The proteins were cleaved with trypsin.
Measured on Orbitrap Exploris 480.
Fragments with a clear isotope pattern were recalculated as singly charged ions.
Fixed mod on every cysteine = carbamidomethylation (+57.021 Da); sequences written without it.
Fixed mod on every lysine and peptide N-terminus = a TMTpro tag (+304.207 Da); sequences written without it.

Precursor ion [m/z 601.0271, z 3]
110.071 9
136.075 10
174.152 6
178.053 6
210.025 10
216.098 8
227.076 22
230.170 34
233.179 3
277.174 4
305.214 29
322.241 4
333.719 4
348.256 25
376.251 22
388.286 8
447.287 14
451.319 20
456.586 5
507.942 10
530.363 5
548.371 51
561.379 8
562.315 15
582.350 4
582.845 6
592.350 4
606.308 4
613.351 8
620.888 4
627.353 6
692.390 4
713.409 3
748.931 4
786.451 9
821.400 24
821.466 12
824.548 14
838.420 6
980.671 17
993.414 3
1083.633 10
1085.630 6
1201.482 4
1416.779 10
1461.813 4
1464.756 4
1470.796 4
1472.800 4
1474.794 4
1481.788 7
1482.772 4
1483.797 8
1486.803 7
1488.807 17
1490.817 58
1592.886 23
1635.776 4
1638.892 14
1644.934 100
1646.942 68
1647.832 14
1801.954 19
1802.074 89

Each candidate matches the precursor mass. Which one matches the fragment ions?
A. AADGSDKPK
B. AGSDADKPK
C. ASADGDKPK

Option: A; peptide: AADGSDKPK. Per candidate, the matched b and y ions number 9 for A, 7 for B and 7 for C.

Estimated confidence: 0.99
Peaks accounted for: tag ion 305.214; a_1+ 348.256; b_1+ 376.251; b_2+ 447.287; y_1+ 451.319; y_2-H2O+ 530.363; y_2+ 548.371; b_3+ 562.315; b_7++ 627.353; internal GSDK 692.390; y_8++ 713.409; b_6+ 821.400; y_3+ 980.671